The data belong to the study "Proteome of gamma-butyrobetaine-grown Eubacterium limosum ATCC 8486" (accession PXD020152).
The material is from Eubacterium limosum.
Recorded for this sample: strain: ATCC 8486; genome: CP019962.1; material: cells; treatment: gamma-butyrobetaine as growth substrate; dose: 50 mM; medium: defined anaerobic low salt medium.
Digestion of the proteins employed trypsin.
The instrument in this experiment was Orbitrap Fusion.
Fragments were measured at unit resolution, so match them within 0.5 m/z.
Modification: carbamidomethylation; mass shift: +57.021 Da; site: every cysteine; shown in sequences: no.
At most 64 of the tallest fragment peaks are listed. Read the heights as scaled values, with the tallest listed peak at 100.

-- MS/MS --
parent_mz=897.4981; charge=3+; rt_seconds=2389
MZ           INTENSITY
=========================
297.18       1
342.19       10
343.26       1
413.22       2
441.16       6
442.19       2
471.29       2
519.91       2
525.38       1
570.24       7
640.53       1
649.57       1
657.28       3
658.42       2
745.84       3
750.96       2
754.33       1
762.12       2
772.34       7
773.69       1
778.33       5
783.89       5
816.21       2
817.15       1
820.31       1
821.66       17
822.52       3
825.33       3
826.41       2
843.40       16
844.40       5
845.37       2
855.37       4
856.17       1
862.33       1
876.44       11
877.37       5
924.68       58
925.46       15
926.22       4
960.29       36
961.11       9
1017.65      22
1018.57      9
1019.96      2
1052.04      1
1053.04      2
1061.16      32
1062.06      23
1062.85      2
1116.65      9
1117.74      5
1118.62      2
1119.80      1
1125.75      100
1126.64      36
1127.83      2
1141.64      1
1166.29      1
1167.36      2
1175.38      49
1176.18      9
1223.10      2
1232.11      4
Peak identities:
mz,ion
519.91,y9 2+
924.68,y16 2+
960.29,y17 2+
1017.65,y18 2+
1061.16,y19 2+
1125.75,y20 2+
1175.38,y21 2+
821.66,y22 3+
342.19,b3
441.16,b4
570.24,b5
657.28,b6
772.34,b7
843.40,b8
1116.65,y20-H2O 2+
825.33,b8-H2O
876.44,b16 2+ or y15 2+
442.19,b4 iso1
658.42,b6 iso1
844.40,b8 iso1
Ranked matches:
* DLLVESDAPLDVQAWVLRPDVVIK (low)
* DLLVESDAPLDVQAWVLRPDVVLK (low)